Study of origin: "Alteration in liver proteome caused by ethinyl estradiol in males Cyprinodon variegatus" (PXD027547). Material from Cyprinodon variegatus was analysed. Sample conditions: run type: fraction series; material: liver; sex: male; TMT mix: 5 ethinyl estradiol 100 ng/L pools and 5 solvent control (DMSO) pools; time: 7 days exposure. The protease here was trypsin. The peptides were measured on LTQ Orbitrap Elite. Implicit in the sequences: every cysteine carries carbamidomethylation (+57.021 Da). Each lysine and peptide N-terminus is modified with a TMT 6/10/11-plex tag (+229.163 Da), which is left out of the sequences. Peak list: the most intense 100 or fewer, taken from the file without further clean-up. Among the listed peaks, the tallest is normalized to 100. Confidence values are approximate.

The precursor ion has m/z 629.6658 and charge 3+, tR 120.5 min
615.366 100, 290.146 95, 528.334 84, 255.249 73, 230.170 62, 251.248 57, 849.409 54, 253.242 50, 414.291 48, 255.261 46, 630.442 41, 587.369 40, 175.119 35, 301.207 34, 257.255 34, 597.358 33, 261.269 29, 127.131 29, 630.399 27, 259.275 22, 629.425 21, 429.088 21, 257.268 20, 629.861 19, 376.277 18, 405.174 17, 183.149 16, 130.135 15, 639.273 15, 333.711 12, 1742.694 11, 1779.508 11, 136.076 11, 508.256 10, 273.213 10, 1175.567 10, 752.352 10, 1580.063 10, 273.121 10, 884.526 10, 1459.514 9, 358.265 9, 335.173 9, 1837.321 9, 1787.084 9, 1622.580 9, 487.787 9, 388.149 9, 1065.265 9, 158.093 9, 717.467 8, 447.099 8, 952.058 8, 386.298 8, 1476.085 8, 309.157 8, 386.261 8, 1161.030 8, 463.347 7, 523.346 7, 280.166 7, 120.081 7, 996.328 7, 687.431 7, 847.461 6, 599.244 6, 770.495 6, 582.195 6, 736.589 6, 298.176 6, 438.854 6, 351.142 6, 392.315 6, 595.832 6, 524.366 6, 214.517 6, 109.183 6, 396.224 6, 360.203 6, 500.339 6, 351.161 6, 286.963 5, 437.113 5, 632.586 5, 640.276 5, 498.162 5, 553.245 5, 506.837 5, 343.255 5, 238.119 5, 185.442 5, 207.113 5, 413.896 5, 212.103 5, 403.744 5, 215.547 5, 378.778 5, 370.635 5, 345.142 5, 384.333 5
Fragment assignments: 175.119 y1+ +R, 290.146 y2+ +D, 405.174 y3+ +N[Deamidated], 639.273 y5+ +SF, 752.352 y6+ +I, 849.409 y7+ +P, 1175.567 y11+, 301.207 b1+ +A, 414.291 b2+ +L, 528.334 b3+ +N, 615.366 b4+ +S, 158.093 y1-NH3+, 273.121 y2-NH3+, 388.149 y3-NH3+, 597.358 b4-H2O+, 273.213 a1+, 386.298 a2+, 500.339 a3+, 587.369 a4+, 280.166 int PIS-H2O, 298.176 int PIS, 120.081 Imm-F, 230.170 cleaved tag, 127.131 tag reporter, 130.135 tag reporter, 640.276 y5+ 13C
Top hit: ALNSPPGTAPISFN[Deamidated]DR
Match confidence: confident
Mods: deamidation on N14; Formula: C80[13C]4H132N21[15N]O27; Theoretical neutral mass: 1885.9737 Da; Explained intensity: 45%; Bond coverage: 11 of 15; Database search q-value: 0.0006; Protein's organism: Cyprinodon variegatus; Observed mass: 1885.976 Da; Stretches of unproven order: P6-A9, S12-F13